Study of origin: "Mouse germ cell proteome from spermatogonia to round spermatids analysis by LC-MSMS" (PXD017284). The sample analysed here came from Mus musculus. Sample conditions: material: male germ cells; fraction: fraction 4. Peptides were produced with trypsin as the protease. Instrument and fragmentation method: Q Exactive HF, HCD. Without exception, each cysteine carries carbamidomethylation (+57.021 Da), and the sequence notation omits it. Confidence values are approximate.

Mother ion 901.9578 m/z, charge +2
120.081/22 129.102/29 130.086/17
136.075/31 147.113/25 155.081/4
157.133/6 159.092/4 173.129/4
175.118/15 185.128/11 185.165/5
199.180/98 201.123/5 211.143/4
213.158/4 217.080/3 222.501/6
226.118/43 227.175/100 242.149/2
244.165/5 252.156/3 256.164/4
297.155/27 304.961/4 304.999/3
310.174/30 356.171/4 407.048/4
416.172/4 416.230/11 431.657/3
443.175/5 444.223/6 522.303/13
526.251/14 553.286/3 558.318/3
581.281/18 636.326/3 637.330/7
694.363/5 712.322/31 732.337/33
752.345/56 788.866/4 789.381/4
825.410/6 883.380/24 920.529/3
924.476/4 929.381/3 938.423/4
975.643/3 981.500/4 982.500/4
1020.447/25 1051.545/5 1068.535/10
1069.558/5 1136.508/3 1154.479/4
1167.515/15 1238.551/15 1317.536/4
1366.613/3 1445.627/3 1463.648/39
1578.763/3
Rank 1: IILPQAFHMPESEYK
ID confidence: 0.99
Other possibilities: nothing close
Modified residues: none; Elemental formula: C84H127N19O23S; Theoretical neutral mass: 1801.9073 Da; Precursor error: -3.5 ppm; Intensity explained: 78%; Species: Mus musculus; Residues whose order the peaks leave open: P10-E11, S12-E13
Fragment ions: 227.175 b2, 199.180 a2, 752.345 y6, 226.118 internal-PQ, 1463.648 y12, 732.337 y12^2, 136.075 Imm-Y, 712.322 internal-PQAFHM, 310.174 y2, 129.102 y1-H2O, 297.155 internal-PQA, 1020.447 y8, 147.113 y1, 883.380 y7, 120.081 Imm-F, 581.281 internal-PQAFH, 130.086 y1-NH3, 1167.515 y9, 1238.551 y10, 526.251 y4, 444.223 internal-PQAF, 443.175 internal-PESE, 356.171 internal-AFH, 788.866 y13^2, 416.172 internal-FHM, 211.143 internal-LP, 1366.613 y11, 920.529 b8, 1445.627 y12-H2O, 217.080 internal-ES